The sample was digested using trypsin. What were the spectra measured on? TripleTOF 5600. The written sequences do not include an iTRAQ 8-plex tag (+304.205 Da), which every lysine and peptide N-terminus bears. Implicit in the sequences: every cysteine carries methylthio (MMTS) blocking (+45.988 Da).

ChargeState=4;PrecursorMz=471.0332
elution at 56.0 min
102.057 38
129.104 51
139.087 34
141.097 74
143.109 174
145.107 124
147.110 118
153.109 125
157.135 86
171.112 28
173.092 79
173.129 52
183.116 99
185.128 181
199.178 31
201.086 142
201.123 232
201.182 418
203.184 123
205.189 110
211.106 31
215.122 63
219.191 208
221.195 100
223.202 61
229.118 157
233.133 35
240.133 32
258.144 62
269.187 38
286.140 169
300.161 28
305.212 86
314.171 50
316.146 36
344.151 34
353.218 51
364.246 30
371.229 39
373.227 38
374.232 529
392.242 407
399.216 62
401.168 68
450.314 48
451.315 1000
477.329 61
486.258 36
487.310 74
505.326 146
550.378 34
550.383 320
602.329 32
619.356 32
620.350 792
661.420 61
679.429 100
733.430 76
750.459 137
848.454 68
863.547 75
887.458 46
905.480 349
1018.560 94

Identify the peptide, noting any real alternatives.
SLDLDGIIAEVK 99%

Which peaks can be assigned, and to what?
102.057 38 [unassigned]
129.104 51 [unassigned]
139.087 34 [unassigned]
141.097 74 [unassigned]
143.109 174 [unassigned]
145.107 124 [unassigned]
147.110 118 [unassigned]
153.109 125 [unassigned]
157.135 86 [unassigned]
171.112 28 [int GI]
173.092 79 [int AE-CO]
173.129 52 [unassigned]
183.116 99 [unassigned]
185.128 181 [int IA]
199.178 31 [unassigned]
201.086 142 [int AE]
201.123 232 [int LD-CO]
201.182 418 [unassigned]
203.184 123 [unassigned]
205.189 110 [unassigned]
211.106 31 [unassigned]
215.122 63 [unassigned]
219.191 208 [unassigned]
221.195 100 [unassigned]
223.202 61 [unassigned]
229.118 157 [int LD]
233.133 35 [unassigned]
240.133 32 [unassigned]
258.144 62 [unassigned]
269.187 38 [unassigned]
286.140 169 [int LDG]
300.161 28 [unassigned]
305.212 86 [cleaved tag]
314.171 50 [int IAE]
316.146 36 [unassigned]
344.151 34 [unassigned]
353.218 51 [unassigned]
364.246 30 [a1]
371.229 39 [unassigned]
373.227 38 [unassigned]
374.232 529 [unassigned]
392.242 407 [b1]
399.216 62 [unassigned]
401.168 68 [unassigned]
450.314 48 [unassigned]
451.315 1000 [y1]
477.329 61 [a2]
486.258 36 [unassigned]
487.310 74 [b2-H2O]
505.326 146 [b2]
550.378 34 [unassigned]
550.383 320 [y2]
602.329 32 [unassigned]
619.356 32 [unassigned]
620.350 792 [b3]
661.420 61 [y3-H2O]
679.429 100 [y3]
733.430 76 [b4]
750.459 137 [y4]
848.454 68 [b5]
863.547 75 [y5]
887.458 46 [b6-H2O]
905.480 349 [b6]
1018.560 94 [b7]

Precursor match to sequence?
The theoretical value, m/z 471.0343, yields a relative error of -2.3 ppm.